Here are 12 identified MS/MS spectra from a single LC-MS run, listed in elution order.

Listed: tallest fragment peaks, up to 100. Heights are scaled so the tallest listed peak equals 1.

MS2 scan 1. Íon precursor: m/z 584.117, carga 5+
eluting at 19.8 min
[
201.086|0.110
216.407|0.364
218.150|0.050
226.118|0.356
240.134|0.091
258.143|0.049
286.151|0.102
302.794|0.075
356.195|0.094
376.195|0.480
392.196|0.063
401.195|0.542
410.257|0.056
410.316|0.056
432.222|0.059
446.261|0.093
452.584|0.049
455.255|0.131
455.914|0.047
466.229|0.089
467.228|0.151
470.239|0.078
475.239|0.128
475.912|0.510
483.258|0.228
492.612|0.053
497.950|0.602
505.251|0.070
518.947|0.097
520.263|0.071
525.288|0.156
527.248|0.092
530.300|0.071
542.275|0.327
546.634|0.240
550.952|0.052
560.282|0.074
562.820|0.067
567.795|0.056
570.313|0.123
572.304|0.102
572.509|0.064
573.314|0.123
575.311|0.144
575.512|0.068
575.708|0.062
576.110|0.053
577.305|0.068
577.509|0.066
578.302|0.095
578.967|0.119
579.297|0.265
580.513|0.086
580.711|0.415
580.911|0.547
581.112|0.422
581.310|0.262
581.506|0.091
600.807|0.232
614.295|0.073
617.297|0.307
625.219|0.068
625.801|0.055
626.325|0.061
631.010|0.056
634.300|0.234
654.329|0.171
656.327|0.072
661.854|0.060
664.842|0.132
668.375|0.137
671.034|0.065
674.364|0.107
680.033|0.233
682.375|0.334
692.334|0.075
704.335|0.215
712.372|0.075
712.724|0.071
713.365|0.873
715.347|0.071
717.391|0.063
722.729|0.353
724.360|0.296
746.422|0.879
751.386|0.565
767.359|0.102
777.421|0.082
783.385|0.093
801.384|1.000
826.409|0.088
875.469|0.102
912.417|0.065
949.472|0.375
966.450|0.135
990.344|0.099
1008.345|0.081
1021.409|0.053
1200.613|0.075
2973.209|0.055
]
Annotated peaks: 525.288 y4, 654.329 y5 +E, 751.386 y6 +P, 376.195 y6²⁺, 1200.613 y10, 600.807 y10²⁺, 664.842 y11²⁺ +Q, 713.365 y12²⁺ +P, 475.912 y12³⁺, 777.421 y13²⁺ +K, 875.469 y15²⁺ +PV, 286.151 b2 +RE, 520.263 b8²⁺, 682.375 b11²⁺ +KPV, 455.255 b11³⁺, 746.422 b12²⁺ +K, 497.950 b12³⁺, 530.300 b13³⁺ +P, 631.010 b16³⁺ +QSS, 680.033 b17³⁺ +F, 722.729 b18³⁺ +K, 656.327 y11-NH3²⁺, 575.311 b9-H2O²⁺, 580.513 parent-H2O⁵⁺, 580.711 parent-NH3⁵⁺, 580.911 parent-NH3⁵⁺ iso1, 581.112 parent-NH3⁵⁺ iso2, 581.310 parent-NH3⁵⁺ iso3
Proposed peptide: REERPENKKPVKPQSSFKPENHVR (prob. 0.99)
Neutral mass: 2915.549 Da; Order not shown by the fragments: R1-E2, E3-K8, P10-V11, N21-R24

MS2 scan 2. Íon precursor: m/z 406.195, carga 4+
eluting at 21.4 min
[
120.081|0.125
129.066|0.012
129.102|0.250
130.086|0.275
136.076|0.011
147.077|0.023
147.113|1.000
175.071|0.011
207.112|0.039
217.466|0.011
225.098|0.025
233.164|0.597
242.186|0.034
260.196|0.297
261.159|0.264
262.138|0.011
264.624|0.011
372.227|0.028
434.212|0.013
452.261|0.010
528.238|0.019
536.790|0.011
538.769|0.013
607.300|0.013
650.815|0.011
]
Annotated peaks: 147.113 y1 +K, 262.138 y2 +D, 528.238 y4 +HE, 264.624 y4²⁺, 538.769 y9²⁺, 607.300 y10²⁺ +H, 650.815 y11²⁺ +S, 434.212 y11³⁺, 175.071 b2 +SS, 129.102 y1-H2O, 130.086 y1-NH3, 147.077 a2, 225.098 internal SH, 242.186 internal LK, 120.081 Imm-F, 136.076 Imm-Y
Proposed peptide: SSFSHYSGLKHEDK (prob. 0.99)
Neutral mass: 1620.751 Da; Order not shown by the fragments: Y6-K10, H11-E12

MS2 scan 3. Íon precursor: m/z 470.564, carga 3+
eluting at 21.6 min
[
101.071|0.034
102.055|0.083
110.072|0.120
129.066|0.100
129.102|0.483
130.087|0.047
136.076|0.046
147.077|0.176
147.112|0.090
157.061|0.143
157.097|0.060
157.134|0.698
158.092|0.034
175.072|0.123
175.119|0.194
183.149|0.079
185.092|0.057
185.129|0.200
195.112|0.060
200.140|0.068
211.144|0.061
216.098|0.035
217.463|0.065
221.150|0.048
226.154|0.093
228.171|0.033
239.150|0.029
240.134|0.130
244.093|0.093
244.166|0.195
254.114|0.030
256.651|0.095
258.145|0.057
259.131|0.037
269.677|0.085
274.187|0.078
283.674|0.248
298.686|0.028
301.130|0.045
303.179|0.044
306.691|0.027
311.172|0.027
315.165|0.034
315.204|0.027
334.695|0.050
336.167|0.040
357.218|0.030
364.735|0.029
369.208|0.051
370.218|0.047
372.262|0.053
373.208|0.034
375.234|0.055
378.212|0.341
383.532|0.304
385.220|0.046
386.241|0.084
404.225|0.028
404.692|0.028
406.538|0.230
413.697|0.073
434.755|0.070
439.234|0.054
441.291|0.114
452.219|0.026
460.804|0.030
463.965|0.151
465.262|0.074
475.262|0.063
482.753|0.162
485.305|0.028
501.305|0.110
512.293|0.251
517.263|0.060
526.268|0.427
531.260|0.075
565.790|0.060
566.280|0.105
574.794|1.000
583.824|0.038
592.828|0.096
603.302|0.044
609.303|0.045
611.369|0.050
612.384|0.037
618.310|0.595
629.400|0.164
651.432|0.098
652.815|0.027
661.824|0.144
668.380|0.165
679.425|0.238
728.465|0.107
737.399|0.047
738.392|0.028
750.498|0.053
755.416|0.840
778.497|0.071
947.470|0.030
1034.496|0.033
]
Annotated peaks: 175.119 y1 +R, 439.234 y7²⁺, 482.753 y8²⁺ +S, 526.268 y9²⁺ +S, 574.794 y10²⁺ +P, 383.532 y10³⁺, 618.310 y11²⁺ +S, 661.824 y12²⁺ +S, 175.072 b2 +SS, 158.092 y1-NH3, 947.470 y8-NH3, 1034.496 y9-NH3, 517.263 y9-H2O²⁺, 565.790 y10-H2O²⁺, 566.280 y10-NH3²⁺, 609.303 y11-H2O²⁺, 652.815 y12-H2O²⁺, 157.061 b2-H2O, 244.093 b3-H2O, 147.077 a2, 101.071 Imm-Q, 102.055 Imm-E
Proposed peptide: SSSPSSQREFAAR (prob. 0.99)
Neutral mass: 1408.670 Da; Order not shown by the fragments: Q7-A12
Probably mixed in: VRGGVPLVKEKPK [z=3] - 147.112 y1, 244.166 y2, 370.218 b4, 372.262 y3, 501.305 y4, 629.400 y5, 679.425 b7, 728.465 y6, 778.497 b8

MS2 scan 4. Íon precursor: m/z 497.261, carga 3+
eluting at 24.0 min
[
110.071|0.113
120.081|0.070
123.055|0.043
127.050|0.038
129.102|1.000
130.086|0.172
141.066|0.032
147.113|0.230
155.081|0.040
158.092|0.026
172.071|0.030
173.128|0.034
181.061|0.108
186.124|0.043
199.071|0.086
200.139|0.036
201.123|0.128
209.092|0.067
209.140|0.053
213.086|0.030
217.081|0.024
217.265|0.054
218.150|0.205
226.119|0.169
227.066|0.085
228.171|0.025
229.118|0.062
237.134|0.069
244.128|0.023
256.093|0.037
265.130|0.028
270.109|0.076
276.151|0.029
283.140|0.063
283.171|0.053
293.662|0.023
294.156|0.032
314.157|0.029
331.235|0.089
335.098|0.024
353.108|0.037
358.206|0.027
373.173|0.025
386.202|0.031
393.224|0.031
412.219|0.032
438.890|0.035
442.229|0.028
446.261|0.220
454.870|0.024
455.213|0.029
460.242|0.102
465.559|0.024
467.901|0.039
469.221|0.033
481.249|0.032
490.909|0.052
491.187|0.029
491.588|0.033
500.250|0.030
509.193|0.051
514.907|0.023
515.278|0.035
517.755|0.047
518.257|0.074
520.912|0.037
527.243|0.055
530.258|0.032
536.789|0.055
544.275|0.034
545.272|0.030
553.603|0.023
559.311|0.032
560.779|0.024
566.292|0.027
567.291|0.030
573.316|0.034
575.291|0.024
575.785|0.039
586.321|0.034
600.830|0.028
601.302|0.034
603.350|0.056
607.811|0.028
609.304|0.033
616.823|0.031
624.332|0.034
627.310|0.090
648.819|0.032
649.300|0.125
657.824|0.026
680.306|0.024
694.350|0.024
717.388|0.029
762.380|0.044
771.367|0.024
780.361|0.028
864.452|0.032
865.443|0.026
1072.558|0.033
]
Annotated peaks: 147.113 y1 +K, 276.151 y2 +E, 460.242 y4 +PS, 573.316 y5 +L, 559.311 y10²⁺, 244.128 b2 +DK, 373.173 b3 +E, 607.811 b11²⁺, 129.102 y1-H2O, 130.086 y1-NH3, 442.229 y4-H2O, 393.224 y7-NH3²⁺, 226.119 b2-H2O, 455.213 b4-NH3, 771.367 b7-H2O, 491.588 parent-NH3³⁺
Proposed peptide: DKEVESTKLPSEK (prob. 0.95)
Neutral mass: 1488.761 Da; Order not shown by the fragments: D1-K2, V4-K8, P10-S11

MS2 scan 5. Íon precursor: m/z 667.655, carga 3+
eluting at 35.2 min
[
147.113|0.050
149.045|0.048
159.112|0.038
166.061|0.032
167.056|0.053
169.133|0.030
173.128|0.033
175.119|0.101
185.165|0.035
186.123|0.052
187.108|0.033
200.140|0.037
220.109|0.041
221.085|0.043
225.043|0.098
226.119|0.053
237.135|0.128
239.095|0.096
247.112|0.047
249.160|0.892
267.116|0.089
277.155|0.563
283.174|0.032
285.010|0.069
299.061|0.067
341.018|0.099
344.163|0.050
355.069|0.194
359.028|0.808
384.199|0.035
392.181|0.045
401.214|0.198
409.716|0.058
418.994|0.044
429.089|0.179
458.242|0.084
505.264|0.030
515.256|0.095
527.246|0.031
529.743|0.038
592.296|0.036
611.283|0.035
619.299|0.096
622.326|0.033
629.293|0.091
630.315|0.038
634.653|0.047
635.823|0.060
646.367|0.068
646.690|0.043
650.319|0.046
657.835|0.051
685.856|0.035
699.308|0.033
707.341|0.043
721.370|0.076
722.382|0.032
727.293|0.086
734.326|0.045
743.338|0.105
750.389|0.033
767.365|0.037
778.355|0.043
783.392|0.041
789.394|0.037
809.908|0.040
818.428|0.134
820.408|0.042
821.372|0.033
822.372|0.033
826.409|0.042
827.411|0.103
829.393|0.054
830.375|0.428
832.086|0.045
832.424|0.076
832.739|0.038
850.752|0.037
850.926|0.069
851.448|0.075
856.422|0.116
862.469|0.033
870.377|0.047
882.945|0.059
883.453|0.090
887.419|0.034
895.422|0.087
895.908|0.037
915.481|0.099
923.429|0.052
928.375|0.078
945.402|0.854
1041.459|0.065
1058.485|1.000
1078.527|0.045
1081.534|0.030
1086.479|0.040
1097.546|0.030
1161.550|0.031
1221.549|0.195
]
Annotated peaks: 175.119 y1 +R, 721.370 y6, 818.428 y7 +P, 409.716 y7²⁺, 915.481 y8 +P, 458.242 y8²⁺, 1078.527 y9 +Y, 727.293 b5, 923.429 b7 +PV, 1086.479 b8 +Y, 895.422 a7, 1058.485 a8
Proposed peptide: M(ox)QHWQPVYPPPSHPQR (prob. 0.85)
Neutral mass: 1999.943 Da; Order not shown by the fragments: M1-Q5, P6-V7, P11-Q15

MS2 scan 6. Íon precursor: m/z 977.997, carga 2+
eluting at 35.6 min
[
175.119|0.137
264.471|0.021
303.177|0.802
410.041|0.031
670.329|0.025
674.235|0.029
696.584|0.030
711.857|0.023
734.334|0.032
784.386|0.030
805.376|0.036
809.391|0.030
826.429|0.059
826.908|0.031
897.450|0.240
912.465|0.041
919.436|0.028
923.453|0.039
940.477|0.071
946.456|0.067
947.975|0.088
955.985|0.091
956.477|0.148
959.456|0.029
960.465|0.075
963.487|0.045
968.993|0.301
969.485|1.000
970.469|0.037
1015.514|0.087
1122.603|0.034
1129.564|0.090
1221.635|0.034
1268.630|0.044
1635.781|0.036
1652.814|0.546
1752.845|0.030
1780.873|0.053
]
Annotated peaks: 175.119 y1 +R, 303.177 y3 +GA, 734.334 y7, 805.376 y8 +A, 1015.514 y10 +PI, 1129.564 y11 +N, 711.857 y13²⁺ +HR, 670.329 b6, 826.429 b7 +R, 940.477 b8 +N, 1221.635 b11 +PIA, 1652.814 b15, 826.908 b15²⁺, 1780.873 b17 +GA, 1268.630 y12-NH3, 912.465 y17-NH3²⁺, 809.391 b7-NH3, 923.453 b8-NH3, 1635.781 b15-NH3, 968.993 parent-H2O²⁺, 969.485 parent-NH3²⁺
Proposed peptide: NGFTLHRNPIAQSTDGAR (prob. 0.90)
Neutral mass: 1953.979 Da; Order not shown by the fragments: N1-L5, P9-I10, Q12-D15, G16-A17

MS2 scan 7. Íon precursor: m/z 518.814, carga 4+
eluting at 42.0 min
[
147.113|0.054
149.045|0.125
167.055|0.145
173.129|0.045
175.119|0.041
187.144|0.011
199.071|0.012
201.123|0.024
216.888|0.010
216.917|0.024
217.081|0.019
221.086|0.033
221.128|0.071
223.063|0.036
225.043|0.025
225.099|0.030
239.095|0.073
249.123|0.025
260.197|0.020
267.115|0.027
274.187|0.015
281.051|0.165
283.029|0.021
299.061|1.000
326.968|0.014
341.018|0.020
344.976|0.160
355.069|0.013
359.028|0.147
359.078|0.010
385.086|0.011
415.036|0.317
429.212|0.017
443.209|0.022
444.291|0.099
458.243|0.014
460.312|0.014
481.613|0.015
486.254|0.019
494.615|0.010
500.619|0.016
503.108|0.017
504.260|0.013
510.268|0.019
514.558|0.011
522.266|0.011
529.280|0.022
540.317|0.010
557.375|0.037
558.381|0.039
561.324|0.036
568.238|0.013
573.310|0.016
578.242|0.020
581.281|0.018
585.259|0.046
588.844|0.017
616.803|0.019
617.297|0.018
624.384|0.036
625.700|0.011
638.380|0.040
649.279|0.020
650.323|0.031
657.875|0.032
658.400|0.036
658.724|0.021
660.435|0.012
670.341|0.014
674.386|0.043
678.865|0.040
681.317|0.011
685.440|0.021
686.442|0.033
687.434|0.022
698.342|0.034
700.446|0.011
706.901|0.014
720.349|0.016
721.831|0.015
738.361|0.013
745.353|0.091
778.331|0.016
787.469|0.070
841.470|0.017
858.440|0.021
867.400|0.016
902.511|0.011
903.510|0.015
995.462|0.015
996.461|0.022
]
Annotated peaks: 147.113 y1 +K, 260.197 y2 +L, 187.144 y3²⁺ +L, 460.312 y4 +S, 660.435 y6 +SI, 658.400 y18³⁺, 588.844 b11²⁺, 638.380 b12²⁺ +V, 706.901 b13²⁺ +H, 500.619 b14³⁺ +S, 841.470 b16-H2O²⁺, 514.558 parent-NH3⁴⁺
Proposed peptide: VVEARPARPVTVHSISLLK (prob. 0.90)
Neutral mass: 2071.227 Da; Order not shown by the fragments: V2-T11
Probably mixed in: SHPSLQSEQIGIVR [z=3] - 175.119 y1, 225.099 b2, 274.187 y2, 444.291 y4, 522.266 b5, 557.375 y5, 650.323 b6

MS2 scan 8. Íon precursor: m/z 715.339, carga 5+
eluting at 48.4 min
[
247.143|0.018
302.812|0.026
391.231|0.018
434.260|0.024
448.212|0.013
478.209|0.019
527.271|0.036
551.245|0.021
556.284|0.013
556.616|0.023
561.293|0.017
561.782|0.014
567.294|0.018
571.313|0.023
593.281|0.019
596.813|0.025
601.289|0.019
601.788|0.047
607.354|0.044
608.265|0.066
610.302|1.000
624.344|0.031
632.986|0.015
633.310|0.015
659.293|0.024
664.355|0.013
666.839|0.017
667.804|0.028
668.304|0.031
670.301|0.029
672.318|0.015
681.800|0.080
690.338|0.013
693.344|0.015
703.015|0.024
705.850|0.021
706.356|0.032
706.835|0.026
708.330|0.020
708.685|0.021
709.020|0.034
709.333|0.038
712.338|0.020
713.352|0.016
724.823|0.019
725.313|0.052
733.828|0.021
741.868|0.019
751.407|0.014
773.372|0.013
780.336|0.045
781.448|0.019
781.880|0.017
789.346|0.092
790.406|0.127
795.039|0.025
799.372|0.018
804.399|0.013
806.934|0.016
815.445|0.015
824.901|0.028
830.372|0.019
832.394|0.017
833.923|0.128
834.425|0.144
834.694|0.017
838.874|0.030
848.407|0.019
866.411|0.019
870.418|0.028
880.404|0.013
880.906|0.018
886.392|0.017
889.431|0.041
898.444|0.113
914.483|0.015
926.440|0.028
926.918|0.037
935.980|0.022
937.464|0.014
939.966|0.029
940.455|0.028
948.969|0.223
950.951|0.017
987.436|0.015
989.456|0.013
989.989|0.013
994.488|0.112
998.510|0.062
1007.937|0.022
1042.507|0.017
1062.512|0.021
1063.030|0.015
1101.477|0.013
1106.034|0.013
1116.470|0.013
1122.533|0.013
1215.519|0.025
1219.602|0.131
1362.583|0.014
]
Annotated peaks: 434.260 y4, 571.313 y5 +H, 781.448 y7 +PL, 391.231 y7²⁺, 741.868 y13²⁺, 790.406 y14²⁺ +P, 527.271 y14³⁺, 833.923 y15²⁺ +S, 556.284 y15³⁺, 898.444 y16²⁺ +E, 948.969 y17²⁺ +T, 632.986 y17³⁺, 998.510 y18²⁺ +V, 1062.512 y19²⁺ +Q, 708.685 y19³⁺, 1106.034 y20²⁺ +S, 1101.477 b9, 551.245 b9²⁺, 1215.519 b10 +N, 608.265 b10²⁺, 1362.583 b11 +F, 681.800 b11²⁺, 725.313 b12²⁺ +S, 789.346 b13²⁺ +Q, 838.874 b14²⁺ +V, 593.281 b15³⁺ +T, 781.880 y14-NH3²⁺, 889.431 y16-H2O²⁺, 939.966 y17-H2O²⁺, 940.455 y17-NH3²⁺, 989.989 y18-NH3²⁺, 780.336 b13-H2O²⁺, 830.372 b14-NH3²⁺, 880.404 b15-H2O²⁺, 880.906 b15-NH3²⁺, 1116.470 b20-NH3²⁺, 556.616 y15³⁺ iso1, 709.020 y19³⁺ iso1, 834.425 y15²⁺ iso1
Proposed peptide: LKESDHEFDNFSQVTESPTGREEEPLHTVSK (prob. 0.90)
Neutral mass: 3571.659 Da; Order not shown by the fragments: L1-D9, T19-E24, P25-L26, T28-K31

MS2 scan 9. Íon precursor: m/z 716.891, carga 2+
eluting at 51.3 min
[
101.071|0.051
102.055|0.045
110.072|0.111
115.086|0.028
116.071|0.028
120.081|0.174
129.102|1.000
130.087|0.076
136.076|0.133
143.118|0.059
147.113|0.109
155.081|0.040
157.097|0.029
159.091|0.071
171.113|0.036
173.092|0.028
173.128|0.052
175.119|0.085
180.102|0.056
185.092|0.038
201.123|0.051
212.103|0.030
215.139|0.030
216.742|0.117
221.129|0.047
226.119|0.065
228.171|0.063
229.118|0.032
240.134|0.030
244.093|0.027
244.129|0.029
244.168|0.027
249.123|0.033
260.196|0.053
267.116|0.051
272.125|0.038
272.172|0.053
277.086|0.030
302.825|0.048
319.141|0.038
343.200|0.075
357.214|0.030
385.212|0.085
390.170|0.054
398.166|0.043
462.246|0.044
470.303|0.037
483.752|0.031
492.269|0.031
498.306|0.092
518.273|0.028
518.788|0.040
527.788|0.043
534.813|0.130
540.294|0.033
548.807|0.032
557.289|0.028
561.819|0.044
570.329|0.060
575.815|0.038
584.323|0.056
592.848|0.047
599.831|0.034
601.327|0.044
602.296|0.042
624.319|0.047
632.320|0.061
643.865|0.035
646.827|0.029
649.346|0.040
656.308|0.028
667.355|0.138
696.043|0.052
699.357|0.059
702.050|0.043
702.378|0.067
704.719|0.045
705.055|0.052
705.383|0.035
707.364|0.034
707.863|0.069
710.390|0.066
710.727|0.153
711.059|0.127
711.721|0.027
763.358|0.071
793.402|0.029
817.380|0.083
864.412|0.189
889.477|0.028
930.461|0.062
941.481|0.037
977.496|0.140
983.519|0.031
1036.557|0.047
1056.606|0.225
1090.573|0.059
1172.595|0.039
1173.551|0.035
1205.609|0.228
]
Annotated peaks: 147.113 y1 +K, 260.196 y2 +L, 632.320 y5 +NEE, 763.358 y6 +M, 864.412 y7 +T, 977.496 y8 +L, 1090.573 y9 +L, 1205.609 y10 +D, 667.355 y11²⁺ +K, 228.171 b2 +VK, 343.200 b3 +D, 129.102 y1-H2O, 130.087 y1-NH3, 102.055 Imm-E
Proposed peptide: VKDLLTMNEELK (prob. 0.99)
Neutral mass: 1431.767 Da; Order not shown by the fragments: N8-E10
Probably mixed in: IM(ox)ELLGQNEVDR [z=2] - 175.119 y1, 390.170 b3, 817.380 y7, 930.461 y8, 1172.595 y10

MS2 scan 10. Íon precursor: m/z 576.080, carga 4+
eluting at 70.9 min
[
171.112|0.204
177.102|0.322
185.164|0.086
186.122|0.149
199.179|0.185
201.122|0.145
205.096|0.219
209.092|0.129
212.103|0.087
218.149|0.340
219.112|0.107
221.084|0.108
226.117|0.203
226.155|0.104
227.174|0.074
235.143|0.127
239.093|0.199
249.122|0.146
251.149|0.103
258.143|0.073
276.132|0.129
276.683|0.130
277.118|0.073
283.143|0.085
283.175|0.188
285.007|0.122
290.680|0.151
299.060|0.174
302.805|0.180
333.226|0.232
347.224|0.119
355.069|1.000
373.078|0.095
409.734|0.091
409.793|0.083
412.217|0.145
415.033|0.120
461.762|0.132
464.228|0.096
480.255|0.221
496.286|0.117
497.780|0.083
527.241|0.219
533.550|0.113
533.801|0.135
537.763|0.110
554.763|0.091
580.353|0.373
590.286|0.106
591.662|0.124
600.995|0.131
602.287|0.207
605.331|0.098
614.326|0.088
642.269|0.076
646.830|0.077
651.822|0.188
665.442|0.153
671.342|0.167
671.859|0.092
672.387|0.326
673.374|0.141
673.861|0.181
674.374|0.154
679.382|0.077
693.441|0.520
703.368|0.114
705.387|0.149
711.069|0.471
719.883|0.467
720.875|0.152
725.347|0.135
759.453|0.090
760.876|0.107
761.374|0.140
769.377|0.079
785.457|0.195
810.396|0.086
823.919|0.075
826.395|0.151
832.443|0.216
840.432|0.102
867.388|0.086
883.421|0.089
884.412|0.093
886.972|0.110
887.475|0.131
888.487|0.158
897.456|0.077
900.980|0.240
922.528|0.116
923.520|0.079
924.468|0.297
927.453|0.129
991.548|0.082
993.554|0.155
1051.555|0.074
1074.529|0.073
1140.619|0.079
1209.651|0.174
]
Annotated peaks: 218.149 y2 +AK, 672.387 y6, 785.457 y7 +I, 922.528 y8 +H, 461.762 y8²⁺, 993.554 y9 +A, 1140.619 y10 +F, 614.326 y11²⁺ +S, 671.342 y12²⁺ +N, 719.883 y13²⁺ +P, 480.255 y13³⁺, 711.069 y20³⁺, 533.550 y20⁴⁺, 171.112 b2 +AV, 201.122 y2-NH3, 1209.651 y11-H2O, 605.331 y11-H2O²⁺, 923.520 y17-H2O²⁺, 412.217 internal IPNS, 580.353 internal PGLRGV, 533.801 y20⁴⁺ iso1
Proposed peptide: AVPGLRGVIPNSFAHIFGHIAK (prob. 0.90)
Neutral mass: 2300.291 Da; Order not shown by the fragments: A1-V2, P3-I9, F17-I20, A21-K22

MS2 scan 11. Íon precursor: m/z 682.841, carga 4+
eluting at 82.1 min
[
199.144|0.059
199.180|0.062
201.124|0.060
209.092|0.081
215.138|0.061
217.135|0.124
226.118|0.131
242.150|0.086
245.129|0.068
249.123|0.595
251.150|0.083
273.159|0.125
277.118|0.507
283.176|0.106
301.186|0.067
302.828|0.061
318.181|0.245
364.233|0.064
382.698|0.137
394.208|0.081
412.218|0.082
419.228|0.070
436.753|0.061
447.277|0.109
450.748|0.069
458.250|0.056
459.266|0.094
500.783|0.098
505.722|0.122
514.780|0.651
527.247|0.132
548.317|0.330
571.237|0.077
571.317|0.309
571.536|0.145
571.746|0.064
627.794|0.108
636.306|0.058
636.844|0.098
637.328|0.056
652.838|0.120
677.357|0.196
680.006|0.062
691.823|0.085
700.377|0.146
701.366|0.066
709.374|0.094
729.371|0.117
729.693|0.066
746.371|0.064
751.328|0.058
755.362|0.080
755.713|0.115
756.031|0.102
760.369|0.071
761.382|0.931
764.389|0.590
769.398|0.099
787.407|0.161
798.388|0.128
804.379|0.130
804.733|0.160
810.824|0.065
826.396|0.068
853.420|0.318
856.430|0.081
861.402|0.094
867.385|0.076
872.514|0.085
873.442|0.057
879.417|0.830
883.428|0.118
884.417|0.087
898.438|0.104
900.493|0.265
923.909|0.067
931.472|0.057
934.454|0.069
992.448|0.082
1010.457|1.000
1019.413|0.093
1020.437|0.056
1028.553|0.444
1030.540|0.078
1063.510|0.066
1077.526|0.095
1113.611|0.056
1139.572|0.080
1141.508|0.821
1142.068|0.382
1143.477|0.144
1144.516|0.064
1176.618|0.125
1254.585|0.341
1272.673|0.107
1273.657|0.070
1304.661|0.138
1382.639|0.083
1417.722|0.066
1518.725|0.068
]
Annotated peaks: 548.317 y5, 677.357 y6 +E, 764.389 y7 +S, 382.698 y7²⁺, 879.417 y8 +D, 1010.457 y9 +M, 1254.585 y11 +LM, 627.794 y11²⁺, 1382.639 y12 +Q, 691.823 y12²⁺, 680.006 y18³⁺, 761.382 y20³⁺ +PF, 853.420 y22³⁺ +FE, 318.181 b3 +GIF, 992.448 y9-H2O, 729.371 b13-NH3²⁺, 201.124 internal SI, 217.135 internal PF-CO, 242.150 internal IQ, 245.129 internal PF, 249.123 internal FE-CO, 277.118 internal FE, 458.250 internal PFGR, 700.377 internal PFGRIE
Proposed peptide: GIFEPFGRIESIQLMMDSETGRSK (prob. 0.99)
Neutral mass: 2727.335 Da; Order not shown by the fragments: G1-I2, P5-F6, G7-I12, L14-M15, T20-K24

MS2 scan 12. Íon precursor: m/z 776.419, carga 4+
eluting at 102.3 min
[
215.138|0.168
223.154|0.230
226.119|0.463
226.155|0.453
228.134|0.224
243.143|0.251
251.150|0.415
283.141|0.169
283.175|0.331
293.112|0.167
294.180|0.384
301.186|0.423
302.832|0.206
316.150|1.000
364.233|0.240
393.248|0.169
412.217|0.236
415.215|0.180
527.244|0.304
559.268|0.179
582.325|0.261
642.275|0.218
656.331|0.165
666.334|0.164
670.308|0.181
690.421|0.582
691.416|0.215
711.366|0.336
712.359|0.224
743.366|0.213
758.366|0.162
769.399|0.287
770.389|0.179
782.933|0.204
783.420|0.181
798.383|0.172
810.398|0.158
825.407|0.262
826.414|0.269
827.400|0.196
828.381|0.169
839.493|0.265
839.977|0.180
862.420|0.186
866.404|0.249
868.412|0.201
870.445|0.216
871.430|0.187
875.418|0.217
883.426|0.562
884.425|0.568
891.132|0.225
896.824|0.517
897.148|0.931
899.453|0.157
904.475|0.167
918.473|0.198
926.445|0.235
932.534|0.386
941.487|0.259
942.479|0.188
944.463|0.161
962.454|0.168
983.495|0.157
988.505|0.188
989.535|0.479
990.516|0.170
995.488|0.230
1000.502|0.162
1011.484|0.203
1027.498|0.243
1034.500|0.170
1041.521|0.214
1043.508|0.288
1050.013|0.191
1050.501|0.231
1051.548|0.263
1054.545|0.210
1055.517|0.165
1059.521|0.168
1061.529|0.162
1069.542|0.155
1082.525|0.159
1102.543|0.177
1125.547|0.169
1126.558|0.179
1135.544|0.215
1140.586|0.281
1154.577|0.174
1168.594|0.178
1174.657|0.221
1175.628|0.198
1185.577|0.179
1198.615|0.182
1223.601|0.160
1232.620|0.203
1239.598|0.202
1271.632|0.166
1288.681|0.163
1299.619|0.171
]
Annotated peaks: 294.180 y2 +FK, 393.248 y3 +V, 690.421 y6 +PTV, 932.534 y8 +EL, 1174.657 y10 +NK, 782.933 y13²⁺ +NYL, 839.493 y14²⁺ +L, 989.535 y16²⁺ +NW, 896.824 y22³⁺, 316.150 b3 +SDL, 415.215 b4 +V, 769.399 b7 +PKE, 1239.598 b11, 866.404 b8-NH3, 899.453 b15-H2O²⁺, 1198.615 b20-NH3²⁺, 582.325 internal PKENL, 711.366 internal PKENLE
Proposed peptide: SDLVPKENLENWLNYLNKELPTVVFK (prob. 0.90)
Neutral mass: 3101.647 Da; Order not shown by the fragments: S1-L3, P5-E7, N8-E10, N14-L16, N17-K18, E19-L20, P21-V23, F25-K26

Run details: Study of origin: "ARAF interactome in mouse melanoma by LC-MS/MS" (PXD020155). Species: Mus musculus. Protein digestion was performed with trypsin. Instrument: Q Exactive HF-X (fragmentation by HCD).